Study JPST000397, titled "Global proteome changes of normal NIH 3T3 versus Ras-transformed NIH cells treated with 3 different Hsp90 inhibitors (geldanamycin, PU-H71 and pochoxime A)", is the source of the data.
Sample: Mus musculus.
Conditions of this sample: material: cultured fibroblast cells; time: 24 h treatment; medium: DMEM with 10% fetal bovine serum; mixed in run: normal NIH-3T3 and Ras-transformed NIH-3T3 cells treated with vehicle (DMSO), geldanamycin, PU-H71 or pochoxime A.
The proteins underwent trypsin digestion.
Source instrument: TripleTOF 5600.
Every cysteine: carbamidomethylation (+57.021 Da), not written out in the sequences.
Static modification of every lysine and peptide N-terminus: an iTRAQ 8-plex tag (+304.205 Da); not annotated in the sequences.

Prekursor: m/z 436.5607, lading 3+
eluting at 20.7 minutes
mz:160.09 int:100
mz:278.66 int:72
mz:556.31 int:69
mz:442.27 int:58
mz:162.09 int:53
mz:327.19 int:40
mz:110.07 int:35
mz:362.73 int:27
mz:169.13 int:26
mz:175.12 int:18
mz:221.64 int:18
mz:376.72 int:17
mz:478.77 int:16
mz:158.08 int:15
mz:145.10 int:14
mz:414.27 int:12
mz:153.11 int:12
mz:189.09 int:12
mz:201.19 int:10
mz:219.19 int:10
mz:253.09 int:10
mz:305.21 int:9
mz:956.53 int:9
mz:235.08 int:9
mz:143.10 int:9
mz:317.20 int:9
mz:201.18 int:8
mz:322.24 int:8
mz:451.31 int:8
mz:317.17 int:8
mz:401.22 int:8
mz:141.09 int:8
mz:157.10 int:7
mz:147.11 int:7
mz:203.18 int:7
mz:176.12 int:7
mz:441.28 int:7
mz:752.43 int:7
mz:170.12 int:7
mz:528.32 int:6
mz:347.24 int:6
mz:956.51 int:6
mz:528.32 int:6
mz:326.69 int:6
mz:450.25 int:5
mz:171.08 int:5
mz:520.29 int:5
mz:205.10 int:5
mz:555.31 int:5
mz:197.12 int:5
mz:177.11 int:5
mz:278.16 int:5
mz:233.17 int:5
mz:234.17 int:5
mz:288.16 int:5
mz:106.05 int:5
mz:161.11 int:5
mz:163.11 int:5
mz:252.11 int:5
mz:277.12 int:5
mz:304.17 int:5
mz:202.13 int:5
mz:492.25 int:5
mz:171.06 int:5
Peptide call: HNPVFGVM[+15.9949]S (prob. 0.99)
Calculated monoisotopic mass: 1306.6647 Da
Intensity explained: 46%
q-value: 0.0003
Neutral mass: 1306.660 Da
Residues whose order the peaks leave open: none
Peak annotations: y1 (106.05), immonium H (110.07), y2-CH4SO (189.09), int FG (205.10), b1^2+ (221.64), y2-H2O (235.08), y2 (253.09), b2^2+ (278.66), int VFG (304.17), tag ion (305.21), b3^2+ (327.19), b4^2+ (376.72), a1 (414.27), b1 (442.27), b5^2+ (450.25), b6^2+ (478.77), a2 (528.32), b2 (556.31), b4 (752.43), b6 (956.53)